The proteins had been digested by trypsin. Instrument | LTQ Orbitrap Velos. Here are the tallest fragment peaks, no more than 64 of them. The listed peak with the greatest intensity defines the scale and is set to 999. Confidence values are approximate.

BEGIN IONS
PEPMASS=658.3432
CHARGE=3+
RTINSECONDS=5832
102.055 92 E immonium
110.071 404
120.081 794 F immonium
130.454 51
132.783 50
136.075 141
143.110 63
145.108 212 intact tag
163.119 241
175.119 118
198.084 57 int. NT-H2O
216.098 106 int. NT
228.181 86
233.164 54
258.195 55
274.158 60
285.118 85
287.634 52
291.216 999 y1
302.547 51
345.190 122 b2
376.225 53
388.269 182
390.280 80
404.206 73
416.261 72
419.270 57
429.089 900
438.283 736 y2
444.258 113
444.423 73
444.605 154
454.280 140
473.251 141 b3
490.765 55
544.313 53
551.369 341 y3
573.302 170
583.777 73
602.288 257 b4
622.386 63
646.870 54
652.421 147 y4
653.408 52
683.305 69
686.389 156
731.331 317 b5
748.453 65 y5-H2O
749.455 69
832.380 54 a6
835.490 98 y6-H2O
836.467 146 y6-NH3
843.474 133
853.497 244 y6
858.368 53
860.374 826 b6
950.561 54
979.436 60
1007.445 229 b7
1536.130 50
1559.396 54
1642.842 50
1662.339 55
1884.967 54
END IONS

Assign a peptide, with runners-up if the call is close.
- [iTRAQ4plex]-AEQEEEFISNTLFK[iTRAQ4plex] | 99%

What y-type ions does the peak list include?
y1, y2, y3, y4 and y6.